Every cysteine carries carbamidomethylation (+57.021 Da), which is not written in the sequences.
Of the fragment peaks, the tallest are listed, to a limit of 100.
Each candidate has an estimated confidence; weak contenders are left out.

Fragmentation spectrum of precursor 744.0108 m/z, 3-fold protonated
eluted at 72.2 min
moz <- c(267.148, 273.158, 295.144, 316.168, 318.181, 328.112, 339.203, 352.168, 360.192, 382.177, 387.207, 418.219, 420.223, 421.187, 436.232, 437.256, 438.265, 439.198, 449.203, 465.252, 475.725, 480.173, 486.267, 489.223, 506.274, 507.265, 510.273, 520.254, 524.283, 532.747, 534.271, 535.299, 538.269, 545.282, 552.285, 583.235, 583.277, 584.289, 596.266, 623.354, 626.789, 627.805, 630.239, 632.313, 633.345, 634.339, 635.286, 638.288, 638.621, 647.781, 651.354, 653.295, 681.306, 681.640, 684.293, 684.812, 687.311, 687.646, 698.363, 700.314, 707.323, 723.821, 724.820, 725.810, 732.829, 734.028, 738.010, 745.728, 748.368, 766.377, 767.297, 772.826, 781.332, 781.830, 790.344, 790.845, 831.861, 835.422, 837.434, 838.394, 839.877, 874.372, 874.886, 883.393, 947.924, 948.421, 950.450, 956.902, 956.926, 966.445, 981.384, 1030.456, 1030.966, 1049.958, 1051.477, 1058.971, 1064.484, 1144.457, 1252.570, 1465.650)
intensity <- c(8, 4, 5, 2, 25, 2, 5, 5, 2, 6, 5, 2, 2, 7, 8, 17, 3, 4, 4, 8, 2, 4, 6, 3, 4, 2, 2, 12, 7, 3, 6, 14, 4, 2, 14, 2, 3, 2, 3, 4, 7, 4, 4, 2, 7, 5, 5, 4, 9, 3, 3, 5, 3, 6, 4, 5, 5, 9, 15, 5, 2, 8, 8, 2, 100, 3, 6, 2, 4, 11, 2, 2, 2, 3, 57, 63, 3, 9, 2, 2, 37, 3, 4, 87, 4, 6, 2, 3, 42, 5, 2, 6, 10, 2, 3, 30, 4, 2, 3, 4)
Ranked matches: {"IGFFSVDPDSTNDHYVM[Oxidation]NR": "90%"}
Elemental formula: C97H140N26O33S | Theoretical neutral mass: 2228.9797 Da | Mass error: +13.8 ppm | Observed mass: 2229.011 Da
Assignments: 318.181 b3, 352.168 int GFF, 382.177 int FFS, 437.256 a4, 439.198 int GFFS, 449.203 int FSVD, 465.252 b4, 534.271 b5-H2O, 552.285 b5, 623.354 a6, 630.239 int PDSTND, 633.345 b6-H2O, 634.339 y5-CH4SO, 651.354 b6, 681.306 y5-NH3, 684.293 y11^2+, 723.821 y12-H2O^2+, 732.829 y12^2+, 738.010 prec-H2O^3+, 748.368 b7-H2O, 766.377 b7, 781.332 y13-H2O^2+, 781.830 y13-NH3^2+, 790.344 y13^2+, 790.845 y13^2+ M+1, 839.877 y14^2+, 874.372 y15-H2O^2+, 883.393 y15^2+, 947.924 y16-H2O^2+, 948.421 y16-NH3^2+, 956.902 y16^2+, 1030.456 y17^2+, 1030.966 y17^2+ M+1, 1049.958 y18-H2O^2+, 1058.971 y18^2+, 1064.484 y8, 1252.570 y10

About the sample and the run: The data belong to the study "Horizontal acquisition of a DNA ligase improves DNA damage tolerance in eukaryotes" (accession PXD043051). Species: Adineta vaga. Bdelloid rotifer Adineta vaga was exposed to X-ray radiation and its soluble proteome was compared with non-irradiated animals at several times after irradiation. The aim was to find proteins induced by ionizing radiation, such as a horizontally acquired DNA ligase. Protease: trypsin. The measurements were made on timsTOF Pro.